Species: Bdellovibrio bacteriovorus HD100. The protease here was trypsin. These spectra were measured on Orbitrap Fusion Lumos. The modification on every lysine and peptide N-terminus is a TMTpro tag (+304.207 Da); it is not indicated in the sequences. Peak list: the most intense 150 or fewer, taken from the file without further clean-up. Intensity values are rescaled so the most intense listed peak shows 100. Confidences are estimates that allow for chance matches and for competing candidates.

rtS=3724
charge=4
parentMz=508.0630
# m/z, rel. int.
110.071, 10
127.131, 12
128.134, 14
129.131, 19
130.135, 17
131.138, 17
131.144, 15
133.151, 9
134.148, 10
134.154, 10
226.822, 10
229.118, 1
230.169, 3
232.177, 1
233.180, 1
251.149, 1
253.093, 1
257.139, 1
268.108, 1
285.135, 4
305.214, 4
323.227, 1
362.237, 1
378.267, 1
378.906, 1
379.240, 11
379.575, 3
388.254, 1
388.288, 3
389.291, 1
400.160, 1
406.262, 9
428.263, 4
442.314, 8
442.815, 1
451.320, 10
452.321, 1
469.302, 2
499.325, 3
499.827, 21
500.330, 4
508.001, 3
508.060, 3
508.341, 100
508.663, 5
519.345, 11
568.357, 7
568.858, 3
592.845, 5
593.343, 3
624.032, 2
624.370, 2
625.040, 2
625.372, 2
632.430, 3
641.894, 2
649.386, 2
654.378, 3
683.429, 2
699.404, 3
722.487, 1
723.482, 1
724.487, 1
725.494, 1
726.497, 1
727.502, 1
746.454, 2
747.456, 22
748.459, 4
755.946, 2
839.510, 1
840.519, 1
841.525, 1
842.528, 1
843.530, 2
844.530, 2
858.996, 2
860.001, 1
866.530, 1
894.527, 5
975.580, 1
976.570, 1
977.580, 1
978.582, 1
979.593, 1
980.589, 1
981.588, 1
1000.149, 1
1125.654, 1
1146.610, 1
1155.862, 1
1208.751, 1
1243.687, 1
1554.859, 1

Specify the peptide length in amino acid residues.
9 residues in total.

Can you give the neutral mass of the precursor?
The expression (m/z − 1.00728) × 4 evaluates to 2028.223 Da.

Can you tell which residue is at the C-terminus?
Residue: lysine (K).

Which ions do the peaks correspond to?
747.456 b4+ | 499.827 y3++ | 129.131 tag reporter | 130.135 tag reporter | 131.138 tag reporter | 131.144 tag reporter | 128.134 tag reporter | 127.131 tag reporter | 379.240 y4+++ | 519.345 b2+ | 110.071 immonium H | 451.320 y1+ | 134.148 tag reporter | 134.154 tag reporter | 133.151 tag reporter | 406.262 b1+ | 442.314 y2++ | 568.357 y4++ | 894.527 b5+ | 748.459 b4+ 13C | 305.214 tag ion | 285.135 int FH | 428.263 y5+++ | 500.330 y3++ 13C | 508.060 parent++++ | 379.575 y4+++ 13C | 632.430 b3+ | 699.404 y6++ | 568.858 y4++ 13C | 641.894 y5++ | 755.946 y7++ | 253.093 int HD | 866.530 a5+ | 400.160 int DFH | 442.815 y2++ 13C | 257.139 int FH-CO | 452.321 y1+ 13C | 229.118 int LD | 378.267 a1+ | 1146.610 b7+

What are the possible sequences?
TILDFHDKK 0.99